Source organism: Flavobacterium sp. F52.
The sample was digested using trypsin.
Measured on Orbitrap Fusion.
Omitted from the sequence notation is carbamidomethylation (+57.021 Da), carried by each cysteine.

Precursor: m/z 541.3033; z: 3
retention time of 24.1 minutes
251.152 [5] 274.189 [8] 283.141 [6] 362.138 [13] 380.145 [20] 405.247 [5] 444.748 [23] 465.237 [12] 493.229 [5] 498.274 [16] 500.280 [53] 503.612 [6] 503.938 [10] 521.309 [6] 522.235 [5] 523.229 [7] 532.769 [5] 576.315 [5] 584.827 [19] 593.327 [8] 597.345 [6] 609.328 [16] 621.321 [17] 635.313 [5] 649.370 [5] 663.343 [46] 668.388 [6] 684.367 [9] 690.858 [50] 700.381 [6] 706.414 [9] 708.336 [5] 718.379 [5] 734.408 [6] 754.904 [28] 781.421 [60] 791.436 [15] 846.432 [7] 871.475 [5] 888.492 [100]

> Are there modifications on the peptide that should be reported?
No, nothing to report.

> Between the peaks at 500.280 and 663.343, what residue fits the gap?
It works out to 163.063, which fits tyrosine (Y) (residue mass 163.063).

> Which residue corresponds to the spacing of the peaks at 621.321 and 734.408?
The difference is 113.087, which corresponds to leucine or isoleucine (L/I), residue mass 113.084.

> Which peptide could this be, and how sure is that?
IKYSEIPKYPEVR
Match probability: 99%

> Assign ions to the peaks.
y2+ (274.19), internal-YSE (380.15), b3+ (405.25), y7++ (444.75), internal-YSEI (493.23), y4+ (500.28), a5+ (593.33), y10++ (609.33), b5+ (621.32), y5+ (663.34), y11++ (690.86), a6+ (706.41), b6+ (734.41), y12++ (754.90), y6+ (791.44), y7+ (888.49)

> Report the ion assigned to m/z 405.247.
That peak, m/z 405.247, is b3+: the first 3 residues (IKY), charge 1+.

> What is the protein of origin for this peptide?
Phenylalanine--tRNA ligase beta subunit (pheT, A0AAC9D3I0, Flavobacterium anhuiense), residues 707 to 719.

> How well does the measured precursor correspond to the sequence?
The theoretical m/z is 541.3031, which gives an error of +0.3 ppm.